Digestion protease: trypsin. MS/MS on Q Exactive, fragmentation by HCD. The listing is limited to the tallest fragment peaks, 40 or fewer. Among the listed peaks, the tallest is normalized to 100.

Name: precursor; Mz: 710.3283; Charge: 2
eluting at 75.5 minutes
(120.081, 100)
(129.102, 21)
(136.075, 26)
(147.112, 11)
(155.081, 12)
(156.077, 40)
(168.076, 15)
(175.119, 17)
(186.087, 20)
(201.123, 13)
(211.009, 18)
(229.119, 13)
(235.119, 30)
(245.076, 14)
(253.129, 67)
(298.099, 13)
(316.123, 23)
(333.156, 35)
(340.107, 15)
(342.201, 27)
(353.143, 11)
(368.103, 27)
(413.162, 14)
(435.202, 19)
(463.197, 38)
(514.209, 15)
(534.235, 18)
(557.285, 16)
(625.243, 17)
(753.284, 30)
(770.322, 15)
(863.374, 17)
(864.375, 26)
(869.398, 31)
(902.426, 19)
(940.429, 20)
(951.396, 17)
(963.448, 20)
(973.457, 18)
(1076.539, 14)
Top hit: QGFFAVQQTC[Carbamidomethyl]PH 99%
Modified residues: carbamidomethylation on C10
Calculated mass: 1418.6401 Da
Precursor mass error: +1.4 ppm
Matched intensity: 53%
Bonds covered: 9 of 11
Peptide ends: one end was not made by the enzyme
Stretches of unproven order: Q1-G2
Peak labels: 120.081 immonium F; 156.077 y1; 168.076 b2-H2O; 186.087 b2; 235.119 y2-H2O; 253.129 y2; 333.156 b3; 413.162 y3; 435.202 y7++; 463.197 b4-NH3; 514.209 y4; 534.235 b5-NH3; 625.243 y5-NH3; 770.322 y6; 869.398 y7; 940.429 y8